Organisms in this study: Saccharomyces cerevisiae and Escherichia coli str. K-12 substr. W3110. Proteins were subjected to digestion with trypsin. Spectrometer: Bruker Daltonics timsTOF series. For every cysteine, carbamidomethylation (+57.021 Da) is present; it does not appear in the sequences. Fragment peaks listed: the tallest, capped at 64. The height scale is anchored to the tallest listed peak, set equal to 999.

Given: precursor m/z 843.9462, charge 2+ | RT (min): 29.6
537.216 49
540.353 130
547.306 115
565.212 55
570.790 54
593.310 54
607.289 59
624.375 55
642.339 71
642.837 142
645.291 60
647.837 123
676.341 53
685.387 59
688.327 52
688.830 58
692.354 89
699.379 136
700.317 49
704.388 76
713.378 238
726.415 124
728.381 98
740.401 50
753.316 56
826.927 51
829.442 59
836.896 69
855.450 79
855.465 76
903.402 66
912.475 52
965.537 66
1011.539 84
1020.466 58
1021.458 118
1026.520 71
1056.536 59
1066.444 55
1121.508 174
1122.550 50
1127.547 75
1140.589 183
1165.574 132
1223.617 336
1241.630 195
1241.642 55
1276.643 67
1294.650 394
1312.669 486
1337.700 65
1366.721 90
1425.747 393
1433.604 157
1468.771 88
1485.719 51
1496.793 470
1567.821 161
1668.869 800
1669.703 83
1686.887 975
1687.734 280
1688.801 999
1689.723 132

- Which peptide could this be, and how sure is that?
  IAQKVGEEGVETALAAT, high, 99%

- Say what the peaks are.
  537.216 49 ?
540.353 130 b5
547.306 115 y6
565.212 55 ?
570.790 54 b11^2+
593.310 54 ?
607.289 59 ?
624.375 55 ?
642.339 71 ?
642.837 142 ?
645.291 60 ?
647.837 123 b13-H2O^2+
676.341 53 y7
685.387 59 ?
688.327 52 ?
688.830 58 ?
692.354 89 ?
699.379 136 ?
700.317 49 ?
704.388 76 b14-H2O^2+
713.378 238 b14^2+
726.415 124 b7
728.381 98 ?
740.401 50 b15-NH3^2+
753.316 56 ?
826.927 51 ?
829.442 59 ?
836.896 69 ?
855.450 79 b8
855.465 76 ?
903.402 66 ?
912.475 52 b9
965.537 66 ?
1011.539 84 b10
1020.466 58 ?
1021.458 118 ?
1026.520 71 ?
1056.536 59 ?
1066.444 55 ?
1121.508 174 ?
1122.550 50 ?
1127.547 75 ?
1140.589 183 b11
1165.574 132 ?
1223.617 336 b12-H2O
1241.630 195 ?
1241.642 55 b12
1276.643 67 ?
1294.650 394 b13-H2O
1312.669 486 b13
1337.700 65 ?
1366.721 90 ?
1425.747 393 b14
1433.604 157 ?
1468.771 88 ?
1485.719 51 y15-NH3
1496.793 470 b15
1567.821 161 b16
1668.869 800 ?
1669.703 83 ?
1686.887 975 parent
1687.734 280 ?
1688.801 999 ?
1689.723 132 ?